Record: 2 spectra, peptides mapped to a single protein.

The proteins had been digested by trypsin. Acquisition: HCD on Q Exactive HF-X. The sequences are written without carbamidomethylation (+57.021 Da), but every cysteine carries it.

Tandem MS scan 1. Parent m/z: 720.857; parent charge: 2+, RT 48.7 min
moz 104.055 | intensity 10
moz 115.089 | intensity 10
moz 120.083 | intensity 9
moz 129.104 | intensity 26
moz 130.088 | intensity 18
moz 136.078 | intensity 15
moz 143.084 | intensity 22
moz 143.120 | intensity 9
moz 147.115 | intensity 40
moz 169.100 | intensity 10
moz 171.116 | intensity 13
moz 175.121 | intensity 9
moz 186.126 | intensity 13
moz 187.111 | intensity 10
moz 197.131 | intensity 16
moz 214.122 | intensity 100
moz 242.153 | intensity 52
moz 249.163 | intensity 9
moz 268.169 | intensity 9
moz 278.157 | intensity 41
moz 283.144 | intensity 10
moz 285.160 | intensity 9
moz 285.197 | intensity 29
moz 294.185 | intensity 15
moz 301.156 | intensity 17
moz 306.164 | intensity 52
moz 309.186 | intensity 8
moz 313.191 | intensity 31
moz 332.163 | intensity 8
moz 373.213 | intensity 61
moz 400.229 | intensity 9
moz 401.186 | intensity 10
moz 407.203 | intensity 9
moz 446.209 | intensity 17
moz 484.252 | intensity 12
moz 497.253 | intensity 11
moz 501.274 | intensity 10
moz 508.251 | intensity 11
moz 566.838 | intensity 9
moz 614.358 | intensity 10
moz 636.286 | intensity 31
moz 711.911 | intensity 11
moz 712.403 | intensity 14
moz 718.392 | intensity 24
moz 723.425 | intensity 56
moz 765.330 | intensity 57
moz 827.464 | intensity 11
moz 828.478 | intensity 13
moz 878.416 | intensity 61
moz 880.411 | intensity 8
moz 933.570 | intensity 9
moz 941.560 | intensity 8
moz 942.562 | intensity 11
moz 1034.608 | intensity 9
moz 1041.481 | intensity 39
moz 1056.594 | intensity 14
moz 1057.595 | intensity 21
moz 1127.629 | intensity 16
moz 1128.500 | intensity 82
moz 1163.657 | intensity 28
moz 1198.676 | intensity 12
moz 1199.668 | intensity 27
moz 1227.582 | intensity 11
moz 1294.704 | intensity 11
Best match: GGVVSYLETNDMR
Assignment confidence: very strong
Could also be: none in contention
Peak labels: 175.121 [y1], 306.164 [y2], 636.286 [y5], 765.330 [y6], 878.416 [y7], 1041.481 [y8], 1227.582 [y10], 214.122 [b3], 313.191 [b4], 400.229 [b5], 186.126 [a3], 285.197 [a4], 104.055 [imm M], 136.078 [imm Y]
Apparently also in the isolation window: AAVAADLNVLQPEK, charge 2, m/z 719.91; its peaks: 143.084 [b2], 147.115 [y1], 242.153 [b3], 373.213 [y3], 501.274 [y4], 614.358 [y5], 1163.657 [b12]

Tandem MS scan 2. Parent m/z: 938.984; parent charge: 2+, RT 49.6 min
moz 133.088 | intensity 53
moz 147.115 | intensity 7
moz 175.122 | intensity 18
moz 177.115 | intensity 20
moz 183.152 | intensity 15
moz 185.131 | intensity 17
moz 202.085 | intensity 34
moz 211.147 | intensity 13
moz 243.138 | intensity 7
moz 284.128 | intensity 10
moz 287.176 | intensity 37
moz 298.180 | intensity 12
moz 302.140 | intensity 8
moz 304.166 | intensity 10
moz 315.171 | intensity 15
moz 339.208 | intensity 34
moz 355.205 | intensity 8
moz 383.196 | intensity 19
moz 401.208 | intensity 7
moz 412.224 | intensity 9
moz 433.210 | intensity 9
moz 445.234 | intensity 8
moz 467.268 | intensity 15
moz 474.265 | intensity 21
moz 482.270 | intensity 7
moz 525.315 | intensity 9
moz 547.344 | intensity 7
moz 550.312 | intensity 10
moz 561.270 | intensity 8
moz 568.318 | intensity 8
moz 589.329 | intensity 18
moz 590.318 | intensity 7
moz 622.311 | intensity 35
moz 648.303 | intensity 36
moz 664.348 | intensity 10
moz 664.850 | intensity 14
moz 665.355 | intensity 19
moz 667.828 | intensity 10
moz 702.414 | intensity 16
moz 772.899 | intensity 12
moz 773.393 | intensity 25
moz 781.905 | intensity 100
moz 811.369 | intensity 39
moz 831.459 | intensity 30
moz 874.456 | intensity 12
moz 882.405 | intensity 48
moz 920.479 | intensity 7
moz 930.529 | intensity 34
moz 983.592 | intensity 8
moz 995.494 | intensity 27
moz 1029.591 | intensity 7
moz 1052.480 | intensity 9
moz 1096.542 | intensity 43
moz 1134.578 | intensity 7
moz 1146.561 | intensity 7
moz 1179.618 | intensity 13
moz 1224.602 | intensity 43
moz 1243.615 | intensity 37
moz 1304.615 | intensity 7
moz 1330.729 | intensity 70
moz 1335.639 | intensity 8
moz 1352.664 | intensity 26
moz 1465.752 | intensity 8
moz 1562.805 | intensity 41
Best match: SGGLPLQQTLAYSQEER
Assignment confidence: very strong
Could also be: none in contention
Peak labels: 175.122 [y1], 304.166 [y2], 433.210 [y3], 561.270 [y4], 648.303 [y5], 811.369 [y6], 882.405 [y7], 995.494 [y8], 1096.542 [y9], 1224.602 [y10], 1352.664 [y11], 1465.752 [y12], 1562.805 [y13], 781.905 [y13(2+)], 202.085 [b3], 315.171 [b4], 412.224 [b5], 525.315 [b6], 1335.639 [y11-NH3], 667.828 [y11-H2O(2+)], 772.899 [y13-H2O(2+)], 773.393 [y13-NH3(2+)], 287.176 [a4], 183.152 [internal LP-CO], 185.131 [internal LA], 211.147 [internal LP], 339.208 [internal PLQ], 467.268 [internal PLQQ], 568.318 [internal PLQQT]

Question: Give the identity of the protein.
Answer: Probable butyrate kinase (buk, A0A1D2L7A5, Brochothrix thermosphacta).

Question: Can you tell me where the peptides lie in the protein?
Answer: SGGLPLQQTLAYSQEER (216-232), GGVVSYLETNDMR (246-258).

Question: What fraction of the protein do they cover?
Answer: The covered part amounts to 30 of 363 residues (8%).